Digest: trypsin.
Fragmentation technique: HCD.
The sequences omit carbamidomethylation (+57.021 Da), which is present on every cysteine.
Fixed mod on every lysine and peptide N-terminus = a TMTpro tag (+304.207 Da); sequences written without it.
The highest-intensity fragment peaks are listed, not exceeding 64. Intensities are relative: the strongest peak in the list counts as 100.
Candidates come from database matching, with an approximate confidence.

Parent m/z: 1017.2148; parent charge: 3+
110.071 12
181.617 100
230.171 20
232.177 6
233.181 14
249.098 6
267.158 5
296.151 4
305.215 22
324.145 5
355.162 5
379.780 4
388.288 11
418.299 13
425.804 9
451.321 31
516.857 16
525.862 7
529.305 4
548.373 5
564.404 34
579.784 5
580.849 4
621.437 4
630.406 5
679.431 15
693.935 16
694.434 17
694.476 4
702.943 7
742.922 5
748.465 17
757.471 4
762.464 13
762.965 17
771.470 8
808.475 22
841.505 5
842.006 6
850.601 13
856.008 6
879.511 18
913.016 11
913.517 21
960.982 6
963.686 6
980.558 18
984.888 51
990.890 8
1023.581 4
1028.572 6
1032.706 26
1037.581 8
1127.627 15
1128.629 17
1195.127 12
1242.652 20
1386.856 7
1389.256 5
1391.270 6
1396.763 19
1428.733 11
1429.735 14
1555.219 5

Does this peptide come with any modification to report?
Yes. Reportable: phosphorylation on S4.

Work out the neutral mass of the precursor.
3048.623 Da, i.e. (m/z − 1.00728) × 3.

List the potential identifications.
LKIS[Phospho]PEQHWDFTAEDLK - very strong

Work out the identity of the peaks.
451.321: y1, 564.404: y2, 679.431: y3, 808.475: y4, 879.511: y5, 980.558: y6, 1127.627: y7, 1242.652: y8, 1428.733: y9, 418.299: b1, 850.601: b2, 425.804: b2(2+), 963.686: b3, 742.922: b7(2+), 1032.706: b4-98, 516.857: b4-98(2+), 1386.856: b7-98, 693.935: b7-98(2+), 762.464: b8-98(2+), 913.016: b10-98(2+), 355.162: int PEQ, 110.071: H immonium, 305.215: intact tag, 694.434: b7-98(2+) M+1, 762.965: b8-98(2+) M+1, 913.517: b10-98(2+) M+1, 1128.629: y7 M+1, 1429.735: y9 M+1

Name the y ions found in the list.
y1, y2, y3, y4, y5, y6, y7, y8 and y9.

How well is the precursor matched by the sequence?
Taking 1017.2121 as the calculated m/z, the error equals +2.7 ppm.

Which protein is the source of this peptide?
Dual specificity mitogen-activated protein kinase kinase 4 (Map2k4, P47809), residues 85 to 101.